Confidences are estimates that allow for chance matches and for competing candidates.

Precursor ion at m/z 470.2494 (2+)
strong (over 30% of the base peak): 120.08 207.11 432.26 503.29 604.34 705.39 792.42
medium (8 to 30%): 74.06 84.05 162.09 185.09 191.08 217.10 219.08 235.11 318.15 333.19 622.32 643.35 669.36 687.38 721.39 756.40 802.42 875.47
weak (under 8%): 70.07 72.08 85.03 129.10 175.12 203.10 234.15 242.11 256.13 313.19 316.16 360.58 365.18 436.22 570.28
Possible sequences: {"FSTTAVSAR": "99%"}
Formula: C40H66N12O14
Precursor error: +2.2 ppm
Cleavages seen: 7 of 8
From protein: Syntaxin-binding protein 1 (STXBP1, P61764)
Residues: 510-518
Organism: Homo sapiens
Order not fixed by the main ion series: S7-A8
Labelled peaks:
| m/z | ion |
|---|---|
| 72.08 | imm V |
| 74.06 | imm T |
| 120.08 | imm F |
| 175.12 | y1 |
| 185.09 | internal-TT-18 |
| 203.10 | internal-TT |
| 207.11 | a2 |
| 217.10 | b2-18 |
| 235.11 | b2 |
| 316.16 | y3-17 |
| 318.15 | b3-18 |
| 333.19 | y3 |
| 432.26 | y4 |
| 503.29 | y5 |
| 604.34 | y6 |
| 687.38 | y7-18 |
| 705.39 | y7 |
| 792.42 | y8 |

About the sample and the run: The sample originates from Homo sapiens. Experimental condition: extract: MHC class I immunoprecipitated peptides. No protease digestion was performed before the peptides were measured. Acquired on orbitrap.